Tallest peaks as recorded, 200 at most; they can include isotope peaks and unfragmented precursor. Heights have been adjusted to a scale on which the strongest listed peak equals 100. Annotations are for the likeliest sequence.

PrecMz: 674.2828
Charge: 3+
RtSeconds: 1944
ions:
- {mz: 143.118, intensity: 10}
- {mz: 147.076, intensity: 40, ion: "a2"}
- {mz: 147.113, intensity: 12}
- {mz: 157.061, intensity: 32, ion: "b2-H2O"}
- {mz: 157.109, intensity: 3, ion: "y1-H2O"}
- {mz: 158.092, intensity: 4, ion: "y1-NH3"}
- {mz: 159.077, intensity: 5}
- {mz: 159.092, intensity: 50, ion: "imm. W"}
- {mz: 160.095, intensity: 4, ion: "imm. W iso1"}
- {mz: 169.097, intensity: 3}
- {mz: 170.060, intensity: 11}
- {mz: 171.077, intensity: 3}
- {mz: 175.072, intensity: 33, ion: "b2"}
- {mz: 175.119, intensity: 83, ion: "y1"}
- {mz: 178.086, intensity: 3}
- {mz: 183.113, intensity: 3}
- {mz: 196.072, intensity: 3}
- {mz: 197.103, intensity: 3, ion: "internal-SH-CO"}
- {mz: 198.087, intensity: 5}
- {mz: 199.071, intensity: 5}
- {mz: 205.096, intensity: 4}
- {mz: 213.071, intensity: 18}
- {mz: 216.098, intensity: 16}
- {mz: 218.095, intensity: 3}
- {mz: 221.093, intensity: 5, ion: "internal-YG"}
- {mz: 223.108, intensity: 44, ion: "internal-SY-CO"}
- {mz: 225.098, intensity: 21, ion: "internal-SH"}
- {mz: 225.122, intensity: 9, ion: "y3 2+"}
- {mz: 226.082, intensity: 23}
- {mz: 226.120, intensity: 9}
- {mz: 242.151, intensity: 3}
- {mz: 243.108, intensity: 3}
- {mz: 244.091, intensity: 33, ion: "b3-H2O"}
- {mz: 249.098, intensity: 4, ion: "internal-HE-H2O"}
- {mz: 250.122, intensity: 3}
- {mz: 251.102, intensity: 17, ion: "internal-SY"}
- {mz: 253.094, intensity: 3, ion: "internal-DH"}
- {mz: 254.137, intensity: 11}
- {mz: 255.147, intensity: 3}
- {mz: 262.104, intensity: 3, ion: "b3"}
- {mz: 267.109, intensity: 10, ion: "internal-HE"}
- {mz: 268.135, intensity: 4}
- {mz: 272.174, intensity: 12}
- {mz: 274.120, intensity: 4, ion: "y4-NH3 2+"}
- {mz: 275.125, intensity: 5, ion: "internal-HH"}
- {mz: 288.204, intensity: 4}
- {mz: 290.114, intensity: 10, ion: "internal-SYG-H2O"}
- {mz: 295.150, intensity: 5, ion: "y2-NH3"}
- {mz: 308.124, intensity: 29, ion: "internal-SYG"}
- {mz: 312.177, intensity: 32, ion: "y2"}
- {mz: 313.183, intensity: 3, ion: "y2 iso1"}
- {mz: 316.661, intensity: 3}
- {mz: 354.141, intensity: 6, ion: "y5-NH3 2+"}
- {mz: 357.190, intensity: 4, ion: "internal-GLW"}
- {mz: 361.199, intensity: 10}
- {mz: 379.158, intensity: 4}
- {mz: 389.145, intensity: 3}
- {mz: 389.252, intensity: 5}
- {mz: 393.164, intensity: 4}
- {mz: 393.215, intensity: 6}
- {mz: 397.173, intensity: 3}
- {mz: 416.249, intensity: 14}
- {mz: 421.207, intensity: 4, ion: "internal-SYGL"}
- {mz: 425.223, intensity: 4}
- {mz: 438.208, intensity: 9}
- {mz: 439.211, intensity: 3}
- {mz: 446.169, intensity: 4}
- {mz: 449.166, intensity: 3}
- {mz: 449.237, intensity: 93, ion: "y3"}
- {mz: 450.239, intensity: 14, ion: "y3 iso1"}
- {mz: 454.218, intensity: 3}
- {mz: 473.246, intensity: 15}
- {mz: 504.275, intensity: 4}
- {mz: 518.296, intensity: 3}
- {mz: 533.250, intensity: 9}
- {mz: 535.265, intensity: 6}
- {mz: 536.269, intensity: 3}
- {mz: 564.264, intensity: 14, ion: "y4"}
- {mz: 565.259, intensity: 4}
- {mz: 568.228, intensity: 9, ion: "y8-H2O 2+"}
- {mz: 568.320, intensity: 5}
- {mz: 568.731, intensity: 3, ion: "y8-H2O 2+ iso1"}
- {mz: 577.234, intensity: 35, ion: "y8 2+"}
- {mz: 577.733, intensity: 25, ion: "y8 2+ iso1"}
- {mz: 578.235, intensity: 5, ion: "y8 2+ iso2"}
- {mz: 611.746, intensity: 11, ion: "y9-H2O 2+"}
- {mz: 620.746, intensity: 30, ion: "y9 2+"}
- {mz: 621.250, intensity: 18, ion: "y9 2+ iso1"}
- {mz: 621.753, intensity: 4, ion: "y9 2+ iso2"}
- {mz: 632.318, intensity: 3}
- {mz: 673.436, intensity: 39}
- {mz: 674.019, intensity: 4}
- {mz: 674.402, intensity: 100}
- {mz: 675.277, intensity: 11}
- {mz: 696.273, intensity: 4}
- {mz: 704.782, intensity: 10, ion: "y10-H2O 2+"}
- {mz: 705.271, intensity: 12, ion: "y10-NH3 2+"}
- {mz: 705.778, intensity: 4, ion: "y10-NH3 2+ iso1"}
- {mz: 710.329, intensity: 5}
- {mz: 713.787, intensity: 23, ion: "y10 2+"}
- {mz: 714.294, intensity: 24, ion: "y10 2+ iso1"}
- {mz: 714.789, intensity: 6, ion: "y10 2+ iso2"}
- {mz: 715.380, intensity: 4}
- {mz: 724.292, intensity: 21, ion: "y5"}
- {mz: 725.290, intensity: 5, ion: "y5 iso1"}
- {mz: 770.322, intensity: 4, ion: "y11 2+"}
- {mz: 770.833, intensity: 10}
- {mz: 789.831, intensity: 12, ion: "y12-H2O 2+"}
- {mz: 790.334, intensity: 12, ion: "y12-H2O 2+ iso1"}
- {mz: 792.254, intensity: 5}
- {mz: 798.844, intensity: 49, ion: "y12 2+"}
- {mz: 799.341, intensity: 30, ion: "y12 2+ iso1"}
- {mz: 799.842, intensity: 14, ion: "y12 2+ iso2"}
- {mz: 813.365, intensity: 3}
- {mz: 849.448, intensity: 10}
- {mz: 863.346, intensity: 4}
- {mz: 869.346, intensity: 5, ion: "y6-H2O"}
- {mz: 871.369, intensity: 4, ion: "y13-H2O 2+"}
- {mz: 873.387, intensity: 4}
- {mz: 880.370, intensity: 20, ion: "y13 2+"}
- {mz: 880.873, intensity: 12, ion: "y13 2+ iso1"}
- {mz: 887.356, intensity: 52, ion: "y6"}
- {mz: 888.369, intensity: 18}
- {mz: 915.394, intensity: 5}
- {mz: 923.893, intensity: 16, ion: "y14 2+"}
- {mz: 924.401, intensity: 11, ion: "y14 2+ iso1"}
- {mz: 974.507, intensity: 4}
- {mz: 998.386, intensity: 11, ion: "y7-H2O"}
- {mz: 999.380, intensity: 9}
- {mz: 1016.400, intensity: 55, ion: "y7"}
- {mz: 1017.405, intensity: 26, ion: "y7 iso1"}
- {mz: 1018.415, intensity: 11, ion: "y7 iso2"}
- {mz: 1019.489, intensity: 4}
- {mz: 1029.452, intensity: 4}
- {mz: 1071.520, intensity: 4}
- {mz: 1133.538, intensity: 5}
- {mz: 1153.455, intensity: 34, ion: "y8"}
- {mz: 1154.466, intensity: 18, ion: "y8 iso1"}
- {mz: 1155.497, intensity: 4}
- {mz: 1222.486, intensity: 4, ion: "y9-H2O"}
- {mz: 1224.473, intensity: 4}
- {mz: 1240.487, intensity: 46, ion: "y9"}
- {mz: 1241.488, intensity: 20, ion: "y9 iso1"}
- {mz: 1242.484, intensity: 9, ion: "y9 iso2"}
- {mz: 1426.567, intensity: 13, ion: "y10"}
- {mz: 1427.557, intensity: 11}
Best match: SSSYGLWSHEYC(+57.02)DHHR
Estimated probability: 0.99
Precursor error: -0.8 ppm; Matched intensity: 70%; Bonds covered: 14 of 15; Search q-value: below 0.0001; Protein: Uncharacterized protein (DPMN_096577, A0A9D4R4L2); Position in protein: 41-56; Organism: Dreissena polymorpha

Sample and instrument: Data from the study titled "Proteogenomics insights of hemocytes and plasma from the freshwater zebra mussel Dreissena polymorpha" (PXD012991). Sample origin: Dreissena polymorpha. Protease: trypsin. The instrument used was Q Exactive.